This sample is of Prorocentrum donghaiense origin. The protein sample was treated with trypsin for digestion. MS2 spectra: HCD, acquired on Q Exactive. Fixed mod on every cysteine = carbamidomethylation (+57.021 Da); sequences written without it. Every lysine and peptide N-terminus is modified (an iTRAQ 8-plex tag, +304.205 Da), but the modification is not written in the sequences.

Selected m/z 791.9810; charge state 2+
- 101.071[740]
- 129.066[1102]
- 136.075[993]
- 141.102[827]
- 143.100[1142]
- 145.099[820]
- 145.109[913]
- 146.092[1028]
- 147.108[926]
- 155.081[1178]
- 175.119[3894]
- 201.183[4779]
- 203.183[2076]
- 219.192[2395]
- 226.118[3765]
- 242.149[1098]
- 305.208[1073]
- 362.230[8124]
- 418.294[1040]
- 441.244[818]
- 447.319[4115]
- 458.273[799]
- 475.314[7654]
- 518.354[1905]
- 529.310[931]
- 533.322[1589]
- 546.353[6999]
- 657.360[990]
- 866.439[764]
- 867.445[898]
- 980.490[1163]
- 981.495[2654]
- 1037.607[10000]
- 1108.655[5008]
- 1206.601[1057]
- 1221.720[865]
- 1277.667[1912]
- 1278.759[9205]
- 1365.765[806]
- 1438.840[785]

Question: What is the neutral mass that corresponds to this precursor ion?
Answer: Result 1581.947 Da; calc: (m/z − 1.00728) × 2.

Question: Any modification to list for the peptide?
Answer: No, nothing to report.

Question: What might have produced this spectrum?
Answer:
  GLAPGLIQAPVSR: near certain, 99%

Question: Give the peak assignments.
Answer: 175.119 -> y1, 458.273 -> y4, 529.310 -> y5, 657.360 -> y6, 1037.607 -> y10, 1108.655 -> y11, 1221.720 -> y12, 362.230 -> b1, 475.314 -> b2, 546.353 -> b3, 441.244 -> y4-NH3, 447.319 -> a2, 518.354 -> a3, 155.081 -> internal-PG, 226.118 -> internal-APG, 242.149 -> internal-IQ, 101.071 -> Q immonium